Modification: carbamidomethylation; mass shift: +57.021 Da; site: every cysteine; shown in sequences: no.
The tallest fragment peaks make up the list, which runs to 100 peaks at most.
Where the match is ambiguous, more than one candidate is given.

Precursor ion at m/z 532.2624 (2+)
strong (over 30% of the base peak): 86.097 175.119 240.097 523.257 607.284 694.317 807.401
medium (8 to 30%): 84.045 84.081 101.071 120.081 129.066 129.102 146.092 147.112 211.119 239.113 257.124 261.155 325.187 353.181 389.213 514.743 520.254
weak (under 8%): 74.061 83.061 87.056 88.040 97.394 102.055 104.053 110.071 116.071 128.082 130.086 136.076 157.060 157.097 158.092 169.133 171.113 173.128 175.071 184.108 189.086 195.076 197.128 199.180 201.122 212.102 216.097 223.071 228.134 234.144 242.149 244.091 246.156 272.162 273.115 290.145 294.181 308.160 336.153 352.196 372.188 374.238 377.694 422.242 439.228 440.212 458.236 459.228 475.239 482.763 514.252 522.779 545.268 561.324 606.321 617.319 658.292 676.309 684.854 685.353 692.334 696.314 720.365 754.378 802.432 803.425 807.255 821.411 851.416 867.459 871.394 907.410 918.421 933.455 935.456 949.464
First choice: QQISSMVDR
Confidence: very high
Next best: none found
Mods: none
Elemental formula: C42H74N14O16S
Monoisotopic mass: 1062.5128 Da
Precursor mass error: -2.4 ppm
Explained intensity: 66%
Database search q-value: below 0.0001
Protein: 26S proteasome non-ATPase regulatory subunit 13 (NEZAVI_LOCUS14712, A0A9P0MYA0)
Species: Nezara viridula
Interpreted peaks: immonium Q-17 (84.05) | immonium L/I (86.10) | immonium D (88.04) | a1 (101.07) | immonium M (104.05) | internal SS-18 (157.06) | y1-17 (158.09) | internal IS-28 (173.13) | internal SS (175.07) | y1 (175.12) | internal IS (201.12) | b2-18 (239.11) | b2-17 (240.10) | internal QI (242.15) | b2 (257.12) | y2-17 (273.12) | y2 (290.15) | b3-18 (352.20) | b3-17 (353.18) | y3-17 (372.19) | y3 (389.21) | b4-18 (439.23) | b4-17 (440.21) | y8-18^2+ (459.23) | y4 (520.25) | precursor-18^2+ (523.26) | y5 (607.28) | y6-18 (676.31) | y6 (694.32) | y7 (807.40) | b8-18 (871.39) | y8 (935.46)

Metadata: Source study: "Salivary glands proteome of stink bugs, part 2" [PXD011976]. The sample is from Nezara viridula. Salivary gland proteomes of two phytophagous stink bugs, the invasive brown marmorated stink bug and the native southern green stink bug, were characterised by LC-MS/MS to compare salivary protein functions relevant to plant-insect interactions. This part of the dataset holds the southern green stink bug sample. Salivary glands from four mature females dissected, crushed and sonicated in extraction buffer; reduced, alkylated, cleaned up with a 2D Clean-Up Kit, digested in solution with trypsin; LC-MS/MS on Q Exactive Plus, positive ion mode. Conditions of this sample: material: salivary glands; sex and stage: mature female; extract: soluble protein extract, trypsin digest. Enzyme used for proteolysis: trypsin. MS instrument: Q Exactive Plus.